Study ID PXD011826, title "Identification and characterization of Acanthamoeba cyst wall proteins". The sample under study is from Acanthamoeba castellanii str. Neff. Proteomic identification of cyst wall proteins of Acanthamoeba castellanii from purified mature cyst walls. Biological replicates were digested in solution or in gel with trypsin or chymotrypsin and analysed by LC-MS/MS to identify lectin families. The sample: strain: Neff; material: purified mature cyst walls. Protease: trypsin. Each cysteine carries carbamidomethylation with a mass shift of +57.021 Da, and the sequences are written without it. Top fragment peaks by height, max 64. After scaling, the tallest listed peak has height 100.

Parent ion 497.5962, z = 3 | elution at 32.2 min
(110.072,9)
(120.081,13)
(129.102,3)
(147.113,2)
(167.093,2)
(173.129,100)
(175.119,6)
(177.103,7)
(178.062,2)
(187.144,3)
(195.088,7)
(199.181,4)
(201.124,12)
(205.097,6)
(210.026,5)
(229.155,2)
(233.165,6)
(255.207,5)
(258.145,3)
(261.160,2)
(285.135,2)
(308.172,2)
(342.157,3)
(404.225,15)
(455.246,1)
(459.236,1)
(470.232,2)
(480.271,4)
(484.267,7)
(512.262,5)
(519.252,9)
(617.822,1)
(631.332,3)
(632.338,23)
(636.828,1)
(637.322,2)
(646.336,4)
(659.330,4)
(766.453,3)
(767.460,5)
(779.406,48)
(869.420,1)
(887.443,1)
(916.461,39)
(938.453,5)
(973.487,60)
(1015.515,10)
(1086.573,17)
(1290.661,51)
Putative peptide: SIGFIGHFLDQTR, very strong, 99%
Calculated monoisotopic mass: 1489.7678 Da
Backbone bonds with an ion: 10 of 12
Annotation: imm H 110.072, imm F 120.081, internal-GH-28 167.093, a2 173.129, y1 175.119, internal-GF-28 177.103, internal-GH 195.088, b2 201.124, internal-GF 205.097, internal-FI-28 233.165, b3 258.145, internal-FI 261.160, internal-HF 285.135, internal-IGH 308.172, internal-GHF 342.157, y3 404.225, y4 519.252, y5 632.338, y11-18^2 636.828, y11-17^2 637.322, y6 779.406, y7 916.461, y8 973.487, y9 1086.573, y11 1290.661